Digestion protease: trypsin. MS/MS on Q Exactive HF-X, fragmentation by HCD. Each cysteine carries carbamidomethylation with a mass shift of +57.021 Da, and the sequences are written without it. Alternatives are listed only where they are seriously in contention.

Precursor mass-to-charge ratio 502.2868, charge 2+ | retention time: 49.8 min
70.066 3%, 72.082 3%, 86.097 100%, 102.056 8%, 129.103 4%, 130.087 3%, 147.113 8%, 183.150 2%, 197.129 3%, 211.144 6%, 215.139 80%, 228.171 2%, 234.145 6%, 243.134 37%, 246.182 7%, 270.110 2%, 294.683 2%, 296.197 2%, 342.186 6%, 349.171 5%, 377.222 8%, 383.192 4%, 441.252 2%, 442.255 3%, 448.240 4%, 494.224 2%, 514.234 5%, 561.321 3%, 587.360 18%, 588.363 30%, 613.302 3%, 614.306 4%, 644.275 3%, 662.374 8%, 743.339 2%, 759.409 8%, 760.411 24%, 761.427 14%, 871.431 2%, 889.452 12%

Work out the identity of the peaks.
147.113 = y1 | 234.145 = y2 | 349.171 = y3 | 448.240 = y4 | 561.321 = y5 | 662.374 = y6 | 243.134 = b2 | 129.103 = y1-H2O | 130.087 = y1-NH3 | 215.139 = a2 | 72.082 = immonium V | 86.097 = immonium L/I | 102.056 = immonium E

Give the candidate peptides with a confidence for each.
LEVTLVDSK (very high, 99%)

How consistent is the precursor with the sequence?
The calculated m/z comes out at 502.2871, for an error of -0.7 ppm.